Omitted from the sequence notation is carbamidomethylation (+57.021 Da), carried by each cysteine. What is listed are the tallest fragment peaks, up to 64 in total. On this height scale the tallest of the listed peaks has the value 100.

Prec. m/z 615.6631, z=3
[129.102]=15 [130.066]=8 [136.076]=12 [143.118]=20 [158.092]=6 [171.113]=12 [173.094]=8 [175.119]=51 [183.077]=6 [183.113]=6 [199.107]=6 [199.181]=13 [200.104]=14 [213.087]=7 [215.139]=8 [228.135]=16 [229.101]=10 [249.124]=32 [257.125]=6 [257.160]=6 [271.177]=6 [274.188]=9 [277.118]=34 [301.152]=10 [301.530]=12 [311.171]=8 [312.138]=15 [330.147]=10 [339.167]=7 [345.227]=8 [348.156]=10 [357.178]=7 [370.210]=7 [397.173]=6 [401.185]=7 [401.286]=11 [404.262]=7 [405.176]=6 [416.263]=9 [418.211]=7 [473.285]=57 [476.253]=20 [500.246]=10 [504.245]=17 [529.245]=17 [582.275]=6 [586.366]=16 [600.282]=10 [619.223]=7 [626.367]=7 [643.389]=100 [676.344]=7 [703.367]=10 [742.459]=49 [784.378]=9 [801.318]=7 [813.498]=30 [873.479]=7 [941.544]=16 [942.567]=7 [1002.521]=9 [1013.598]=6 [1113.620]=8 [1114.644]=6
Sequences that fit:
1) FEAGVPMTAQAVGLGAAVR (confidence 99%)
Modified residues: none
Elemental formula: C81H133N23O24S
Monoisotopic mass: 1843.9615 Da
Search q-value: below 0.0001
Measured neutral mass: 1843.967 Da
Stretches of unproven order: F1-E2, P6-A9
Assignments: y1 at 175.119; y2 at 274.188; y3 at 345.227; y4 at 416.263; y5 at 473.285; y6 at 586.366; y7 at 643.389; y8 at 742.459; y9 at 813.498; y10 at 941.544; b2 at 277.118; b3 at 348.156; b4 at 405.176; b5 at 504.245; y1-NH3 at 158.092; y2-NH3 at 257.160; y7-NH3 at 626.367; b3-H2O at 330.147; a2 at 249.124; a5 at 476.253; int(AV-CO) at 143.118; int(AV) at 171.113; int(TA) at 173.094; int(AQ) at 200.104; int(AGV) at 228.135; int(PM) at 229.101; int(TAQ) at 301.152; int(EAGV) at 357.178; int(AQAV) at 370.210; int(PMTA) at 401.185; int(PMTAQ) at 529.245; int(PMTAQA) at 600.282

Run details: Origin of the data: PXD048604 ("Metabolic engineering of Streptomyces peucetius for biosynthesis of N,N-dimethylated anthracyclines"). Material from Streptomyces peucetius subsp. caesius was analysed. The sample was digested using trypsin. Acquisition details: instrument Q Exactive HF, fragmentation HCD.